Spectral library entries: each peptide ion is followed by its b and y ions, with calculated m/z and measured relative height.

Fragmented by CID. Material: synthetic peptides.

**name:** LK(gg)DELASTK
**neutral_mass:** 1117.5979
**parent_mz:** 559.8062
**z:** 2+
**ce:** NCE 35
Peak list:
(248.160, 40) (y(2)),(335.193, 130) (y(3)),(356.229, 120) (b(2)),
(357.195, 30) (b(5)(2+)),(406.230, 120) (y(4)),(471.256, 80) (b(3)),
(486.753, 10) (b(8)(2+)),(503.264, 430) (y(8)(2+)),(519.314, 110) (y(5)),
(600.299, 40) (b(4)),(648.356, 140) (y(6)),(713.383, 60) (b(5)),
(763.383, 999) (y(7)),(784.420, 100) (b(6)),(871.452, 40) (b(7)),
(972.500, 40) (b(8)),(1005.521, 60) (y(8))

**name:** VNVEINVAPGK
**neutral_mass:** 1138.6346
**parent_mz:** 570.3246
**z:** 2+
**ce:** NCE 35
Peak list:
(204.134, 50) (y(2)),(214.119, 290) (b(2)),(301.187, 999) (y(3)),
(313.187, 140) (b(3)),(372.224, 509) (y(4)),(414.235, 30) (y(8)(2+)),
(442.230, 160) (b(4)),(463.769, 70) (y(9)(2+)),(471.293, 60) (y(5)),
(520.790, 50) (y(10)(2+)),(555.314, 180) (b(5)),(585.336, 290) (y(6)),
(669.357, 70) (b(6)),(698.420, 280) (y(7)),(768.425, 260) (b(7)),
(827.462, 460) (y(8)),(839.462, 609) (b(8)),(926.531, 470) (y(9)),
(936.515, 40) (b(9)),(993.536, 10) (b(10)),(1040.573, 20) (y(10))

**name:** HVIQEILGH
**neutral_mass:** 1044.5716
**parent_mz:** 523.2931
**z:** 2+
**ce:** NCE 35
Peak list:
(156.077, 110) (y(1)),(213.098, 170) (y(2)),(220.137, 10) (y(4)(2+)),
(237.135, 410) (b(2)),(326.182, 120) (y(3)),(350.219, 60) (b(3)),
(439.266, 80) (y(4)),(478.277, 50) (b(4)),(568.309, 50) (y(5)),
(607.320, 90) (b(5)),(696.367, 120) (y(6)),(720.404, 180) (b(6)),
(809.452, 999) (y(7)),(833.488, 200) (b(7)),(890.509, 260) (b(8)),
(908.520, 150) (y(8))

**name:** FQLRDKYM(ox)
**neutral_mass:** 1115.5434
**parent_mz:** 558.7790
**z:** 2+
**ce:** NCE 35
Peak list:
(166.053, 130) (y(1)),(273.163, 10) (b(4)(2+)),(276.134, 210) (b(2)),
(329.117, 300) (y(2)),(364.673, 20) (y(5)(2+)),(389.218, 110) (b(3)),
(394.724, 20) (b(6)(2+)),(421.215, 70) (y(6)(2+)),(457.212, 100) (y(3)),
(476.256, 999) (b(7)(2+)),(485.245, 649) (y(7)(2+)),(545.319, 70) (b(4)),
(572.238, 40) (y(4)),(660.346, 160) (b(5)),(728.340, 90) (y(5)),
(788.441, 539) (b(6)),(841.424, 290) (y(6)),(951.505, 320) (b(7)),
(969.482, 40) (y(7))

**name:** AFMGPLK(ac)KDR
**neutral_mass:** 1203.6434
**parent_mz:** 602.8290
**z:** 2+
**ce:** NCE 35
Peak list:
(175.119, 40) (y(1)),(219.113, 110) (b(2)),(290.146, 50) (y(2)),
(350.153, 10) (b(3)),(399.745, 160) (y(6)(2+)),(407.175, 30) (b(4)),
(418.241, 130) (y(3)),(428.256, 450) (y(7)(2+)),(458.260, 30) (b(8)(2+)),
(493.776, 999) (y(8)(2+)),(504.228, 10) (b(5)),(567.310, 250) (y(9)(2+)),
(588.346, 140) (y(4)),(617.312, 20) (b(6)),(701.430, 40) (y(5)),
(787.417, 70) (b(7)),(798.483, 390) (y(6)),(855.505, 619) (y(7)),
(915.512, 20) (b(8)),(986.545, 270) (y(8)),(1030.539, 170) (b(9))